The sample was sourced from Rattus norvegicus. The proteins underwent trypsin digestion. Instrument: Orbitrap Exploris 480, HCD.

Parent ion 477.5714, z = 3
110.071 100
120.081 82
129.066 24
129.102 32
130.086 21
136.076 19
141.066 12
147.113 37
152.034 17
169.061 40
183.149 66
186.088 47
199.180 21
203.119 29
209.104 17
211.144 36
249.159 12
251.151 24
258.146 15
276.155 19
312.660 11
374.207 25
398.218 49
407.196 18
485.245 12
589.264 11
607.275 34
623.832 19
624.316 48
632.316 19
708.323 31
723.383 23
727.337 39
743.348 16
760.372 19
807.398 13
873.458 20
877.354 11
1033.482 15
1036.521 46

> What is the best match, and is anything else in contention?
FLHPEVTEAMEK
Confidence in the match: near certain, 99%

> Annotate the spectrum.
{"110.07": "H immonium", "120.08": "F immonium", "398.22": "b3", "624.32": "b5", "147.11": "y1", "607.28": "y5", "129.10": "y1-H2O", "708.32": "y6", "251.15": "int LH", "723.38": "b6", "130.09": "y1-NH3", "276.16": "y2", "407.20": "y3", "1033.48": "y9", "258.15": "y2-H2O", "807.40": "y7", "589.26": "y5-H2O", "312.66": "b5²⁺"}
Probable second peptide in the scan: GQPIYIQFSNHK/3 at m/z 477.92, with b2 186.09, y4 485.25, y5 632.32, y6 760.37, y7 873.46, y8 1036.52